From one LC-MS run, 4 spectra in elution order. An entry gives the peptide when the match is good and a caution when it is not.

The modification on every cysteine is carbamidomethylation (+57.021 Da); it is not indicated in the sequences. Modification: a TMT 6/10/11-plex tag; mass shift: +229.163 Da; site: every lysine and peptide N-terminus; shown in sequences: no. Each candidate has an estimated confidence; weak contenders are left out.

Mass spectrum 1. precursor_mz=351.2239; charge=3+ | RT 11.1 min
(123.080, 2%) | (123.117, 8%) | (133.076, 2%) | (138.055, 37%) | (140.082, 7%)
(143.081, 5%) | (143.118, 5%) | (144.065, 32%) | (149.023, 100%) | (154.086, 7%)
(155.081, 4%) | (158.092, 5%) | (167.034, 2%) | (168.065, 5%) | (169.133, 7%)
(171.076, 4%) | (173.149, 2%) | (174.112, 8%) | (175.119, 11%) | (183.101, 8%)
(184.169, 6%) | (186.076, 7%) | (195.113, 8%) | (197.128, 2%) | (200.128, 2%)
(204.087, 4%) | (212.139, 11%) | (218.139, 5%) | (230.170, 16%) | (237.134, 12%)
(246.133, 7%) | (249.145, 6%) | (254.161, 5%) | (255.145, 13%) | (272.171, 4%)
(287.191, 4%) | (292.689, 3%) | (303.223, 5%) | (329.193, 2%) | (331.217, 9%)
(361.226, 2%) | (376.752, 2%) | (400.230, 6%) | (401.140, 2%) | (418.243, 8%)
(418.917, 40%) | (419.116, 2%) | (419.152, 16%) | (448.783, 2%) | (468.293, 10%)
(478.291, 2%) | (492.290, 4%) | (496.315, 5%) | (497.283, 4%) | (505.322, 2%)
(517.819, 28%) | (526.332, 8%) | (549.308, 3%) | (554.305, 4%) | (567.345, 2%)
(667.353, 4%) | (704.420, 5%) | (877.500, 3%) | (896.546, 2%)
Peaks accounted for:
175.12  y1
272.17  y2
468.29  y4
361.23  y6²⁺
331.22  b1
292.69  b3²⁺
158.09  y1-NH3
254.16  y2-H2O
255.15  y2-NH3
704.42  y6-NH3
567.35  b3-NH3
303.22  a1
526.33  prec²⁺
230.17  whole tag
Likeliest peptide: TPRPVPR [favoured]
Precursor neutral mass: 1050.650 Da

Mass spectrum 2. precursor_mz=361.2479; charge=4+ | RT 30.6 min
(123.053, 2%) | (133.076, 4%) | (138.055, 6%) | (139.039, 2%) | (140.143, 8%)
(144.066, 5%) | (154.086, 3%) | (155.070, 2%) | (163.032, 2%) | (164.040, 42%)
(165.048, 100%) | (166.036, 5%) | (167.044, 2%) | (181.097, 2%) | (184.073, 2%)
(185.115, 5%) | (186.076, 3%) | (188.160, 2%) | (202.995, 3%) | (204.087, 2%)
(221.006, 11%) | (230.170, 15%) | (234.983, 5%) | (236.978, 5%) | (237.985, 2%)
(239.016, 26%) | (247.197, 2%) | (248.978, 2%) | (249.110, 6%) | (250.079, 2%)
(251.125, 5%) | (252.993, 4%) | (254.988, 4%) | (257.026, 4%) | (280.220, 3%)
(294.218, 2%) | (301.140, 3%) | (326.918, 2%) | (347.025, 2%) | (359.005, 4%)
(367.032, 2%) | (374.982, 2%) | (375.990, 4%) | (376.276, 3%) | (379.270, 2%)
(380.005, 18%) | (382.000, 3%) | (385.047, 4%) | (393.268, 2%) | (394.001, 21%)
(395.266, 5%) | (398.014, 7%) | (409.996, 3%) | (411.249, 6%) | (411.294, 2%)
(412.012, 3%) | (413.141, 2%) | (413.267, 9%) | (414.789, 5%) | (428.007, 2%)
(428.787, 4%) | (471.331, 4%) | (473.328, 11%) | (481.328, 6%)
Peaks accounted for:
376.28  y1
473.33  y2
294.22  b1²⁺
393.27  b3²⁺
428.79  b4²⁺
481.33  prec³⁺
230.17  whole tag
Likeliest peptide: KPTAIPK [probable]
Bonds covered: 5 of 6
Protein match: CD99 antigen (CD99, P14209)
Location: 39-45
Precursor neutral mass: 1440.962 Da

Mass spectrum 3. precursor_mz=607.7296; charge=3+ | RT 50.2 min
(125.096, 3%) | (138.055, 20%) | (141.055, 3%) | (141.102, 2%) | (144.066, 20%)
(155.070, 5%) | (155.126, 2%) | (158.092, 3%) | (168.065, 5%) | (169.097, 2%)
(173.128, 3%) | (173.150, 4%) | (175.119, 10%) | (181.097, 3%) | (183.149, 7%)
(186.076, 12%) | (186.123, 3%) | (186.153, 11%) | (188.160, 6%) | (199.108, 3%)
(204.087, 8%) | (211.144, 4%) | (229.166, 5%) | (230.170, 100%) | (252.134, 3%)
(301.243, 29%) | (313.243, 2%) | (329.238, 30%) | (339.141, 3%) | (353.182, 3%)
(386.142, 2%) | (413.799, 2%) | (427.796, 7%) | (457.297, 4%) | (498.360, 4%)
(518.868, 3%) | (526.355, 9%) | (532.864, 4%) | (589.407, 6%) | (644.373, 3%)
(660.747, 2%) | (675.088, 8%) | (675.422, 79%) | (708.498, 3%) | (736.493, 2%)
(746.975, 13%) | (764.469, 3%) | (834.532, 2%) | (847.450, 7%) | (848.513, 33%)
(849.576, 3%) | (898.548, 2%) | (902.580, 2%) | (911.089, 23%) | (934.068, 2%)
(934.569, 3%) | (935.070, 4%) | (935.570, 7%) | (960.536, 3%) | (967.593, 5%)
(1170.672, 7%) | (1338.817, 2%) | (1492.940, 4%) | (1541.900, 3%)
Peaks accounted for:
175.12  y1
644.37  y6
967.59  y9
1492.94  y12
746.98  y12²⁺
329.24  b1
427.80  b4²⁺
532.86  b6²⁺
589.41  b7²⁺
158.09  y1-NH3
301.24  a1
911.09  prec²⁺
230.17  whole tag
Likeliest peptide: VPAKPILPTATVR [probable]
Bonds covered: 5 of 12
Protein match: Matrix-remodeling-associated protein 5 (MXRA5, Q9NR99)
Location: 1608-1620
Precursor neutral mass: 1820.167 Da

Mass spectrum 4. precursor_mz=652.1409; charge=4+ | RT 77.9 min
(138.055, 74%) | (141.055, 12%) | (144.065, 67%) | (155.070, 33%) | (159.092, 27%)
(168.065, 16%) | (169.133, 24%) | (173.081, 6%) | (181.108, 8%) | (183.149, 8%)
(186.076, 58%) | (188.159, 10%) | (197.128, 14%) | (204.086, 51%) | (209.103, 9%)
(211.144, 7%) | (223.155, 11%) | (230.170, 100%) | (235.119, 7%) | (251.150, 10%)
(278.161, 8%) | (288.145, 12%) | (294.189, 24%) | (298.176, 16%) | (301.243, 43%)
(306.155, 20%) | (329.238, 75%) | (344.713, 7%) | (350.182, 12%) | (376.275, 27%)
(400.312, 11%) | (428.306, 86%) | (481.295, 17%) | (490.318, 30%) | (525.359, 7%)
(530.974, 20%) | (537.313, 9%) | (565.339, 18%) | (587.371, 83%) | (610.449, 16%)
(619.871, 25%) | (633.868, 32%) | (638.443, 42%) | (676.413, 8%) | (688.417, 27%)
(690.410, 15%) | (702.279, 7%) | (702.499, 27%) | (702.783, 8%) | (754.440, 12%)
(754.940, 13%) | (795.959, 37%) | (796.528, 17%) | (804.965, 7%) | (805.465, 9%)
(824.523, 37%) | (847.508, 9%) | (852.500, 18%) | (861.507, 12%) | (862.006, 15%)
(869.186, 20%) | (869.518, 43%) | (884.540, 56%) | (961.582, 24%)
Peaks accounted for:
376.28  y1
490.32  y2
587.37  y3
294.19  y3²⁺
688.42  y4
344.71  y4²⁺
884.54  y6
329.24  b1
428.31  b2
525.36  b3
638.44  b4
824.52  b5
961.58  b6
481.30  b6²⁺
565.34  b8²⁺
633.87  b9²⁺
690.41  b10²⁺
754.44  b11²⁺
804.97  b12²⁺
861.51  b13²⁺
795.96  b12-H2O²⁺
852.50  b13-H2O²⁺
301.24  a1
400.31  a2
610.45  a4
796.53  a5
869.19  prec³⁺
169.13  internal VP-CO
181.11  internal AH-CO
183.15  internal PL-CO
197.13  internal VP
209.10  internal AH
211.14  internal PL
223.16  internal HL-CO
235.12  internal HP
251.15  internal HL
298.18  internal PVT
306.16  internal HPA
159.09  imm(W)
230.17  whole tag
754.94  b11²⁺ iso1
805.47  b12²⁺ iso1
862.01  b13²⁺ iso1
869.52  prec³⁺ iso1
Likeliest peptide: VVPLWHPAHLQTLPVTPNK [secure]
Bonds covered: 16 of 18
Protein match: Polypeptide N-acetylgalactosaminyltransferase 5 (GALNT5, Q7Z7M9)
Location: 123-141
Precursor neutral mass: 2604.534 Da

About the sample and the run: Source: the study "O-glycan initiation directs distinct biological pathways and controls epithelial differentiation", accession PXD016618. Taxon: Homo sapiens. The study asks which biological pathways depend on each of the three main O-glycan initiating enzymes (GalNAc-T1, T2, T3) in keratinocytes. Isogenic HaCaT knockout lines were compared with wild type using transcriptomics, phosphoproteomics and differential O-glycoproteomics. These runs are high pH fractions of one TMT10plex-labelled mix of wild type and knockout clones, enriched for O-glycopeptides by Jacalin lectin. Recorded for this sample: run type: fraction series; strain: HaCaT; material: keratinocyte cell line; extract: Jacalin lectin enriched desialylated O-glycopeptides; method: TMT10plex, Orbitrap Fusion, HCD/ETD; mixed conditions: wild type, GALNT1 knockout, GALNT2 knockout, GALNT3 knockout (three clones each); fraction: high pH fraction 8. Proteolytic enzyme: trypsin.